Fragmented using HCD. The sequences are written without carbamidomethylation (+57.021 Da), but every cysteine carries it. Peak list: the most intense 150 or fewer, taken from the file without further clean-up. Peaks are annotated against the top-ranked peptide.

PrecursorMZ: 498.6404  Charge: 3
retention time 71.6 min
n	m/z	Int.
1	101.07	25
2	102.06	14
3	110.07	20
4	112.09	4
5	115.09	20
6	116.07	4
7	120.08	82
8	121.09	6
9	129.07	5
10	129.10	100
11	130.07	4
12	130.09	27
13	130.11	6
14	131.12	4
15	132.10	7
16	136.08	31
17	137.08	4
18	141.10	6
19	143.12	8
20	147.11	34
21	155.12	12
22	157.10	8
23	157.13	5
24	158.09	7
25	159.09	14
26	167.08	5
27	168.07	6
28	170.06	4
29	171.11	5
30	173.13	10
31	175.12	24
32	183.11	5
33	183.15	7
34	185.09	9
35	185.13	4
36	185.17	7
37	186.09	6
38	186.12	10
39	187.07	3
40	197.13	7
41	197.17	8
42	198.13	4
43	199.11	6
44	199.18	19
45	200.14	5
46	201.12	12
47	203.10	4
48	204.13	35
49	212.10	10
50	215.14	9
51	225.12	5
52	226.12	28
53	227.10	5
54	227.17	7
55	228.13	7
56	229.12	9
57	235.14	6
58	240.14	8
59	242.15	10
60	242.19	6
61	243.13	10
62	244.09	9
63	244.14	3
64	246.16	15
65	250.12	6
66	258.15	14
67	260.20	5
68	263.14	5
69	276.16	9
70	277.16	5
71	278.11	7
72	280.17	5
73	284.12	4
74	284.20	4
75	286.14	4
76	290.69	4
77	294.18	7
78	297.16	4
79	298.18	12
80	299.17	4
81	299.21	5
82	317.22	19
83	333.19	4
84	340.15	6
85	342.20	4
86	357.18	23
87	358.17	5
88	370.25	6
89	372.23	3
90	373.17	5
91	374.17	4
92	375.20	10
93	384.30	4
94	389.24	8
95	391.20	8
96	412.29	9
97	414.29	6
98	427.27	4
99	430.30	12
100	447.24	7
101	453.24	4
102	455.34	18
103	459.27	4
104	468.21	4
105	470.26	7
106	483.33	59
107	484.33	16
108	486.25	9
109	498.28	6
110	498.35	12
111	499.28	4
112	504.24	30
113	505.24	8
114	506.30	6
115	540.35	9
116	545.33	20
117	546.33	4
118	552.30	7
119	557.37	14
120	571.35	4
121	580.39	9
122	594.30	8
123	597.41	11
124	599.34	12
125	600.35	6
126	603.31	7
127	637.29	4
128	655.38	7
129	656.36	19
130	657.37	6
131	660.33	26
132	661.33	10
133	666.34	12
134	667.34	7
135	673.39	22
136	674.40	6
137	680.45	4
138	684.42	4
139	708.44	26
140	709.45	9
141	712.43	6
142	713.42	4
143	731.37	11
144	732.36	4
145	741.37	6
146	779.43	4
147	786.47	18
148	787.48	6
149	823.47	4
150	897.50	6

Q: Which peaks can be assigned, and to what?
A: 147.11 [y1 +K] | 204.13 [y2 +G] | 317.22 [y3 +L] | 430.30 [y4 +L] | 545.33 [y5 +D] | 673.39 [y6 +Q] | 786.47 [y7 +I] | 506.30 [y9^2 +PQ] | 242.19 [b2 +KL] | 299.21 [b3 +G] | 412.29 [b4 +I] | 483.33 [b5 +A] | 580.39 [b6 +P] | 290.69 [b6^2] | 708.44 [b7 +Q] | 674.40 [b13^2] | 129.10 [y1-H2O] | 130.09 [y1-NH3] | 186.12 [y2-H2O] | 655.38 [y6-H2O] | 656.36 [y6-NH3] | 897.50 [y8-NH3] | 141.10 [b3-H2O^2] | 384.30 [a4] | 455.34 [a5] | 680.45 [a7] | 242.15 [internal GIA] | 284.20 [internal LGI] | 297.16 [internal APQ] | 342.20 [internal DLL] | 357.18 [internal IQD] | 470.26 [internal IQDL] | 101.07 [immonium Q] | 130.11 [y1-H2O+i] | 484.33 [b5+i] | 709.45 [b7+i] | 787.48 [y7+i]

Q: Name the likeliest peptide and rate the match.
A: KLGIAPQIQDLLGK
Confidence: near certain
Other candidates: none found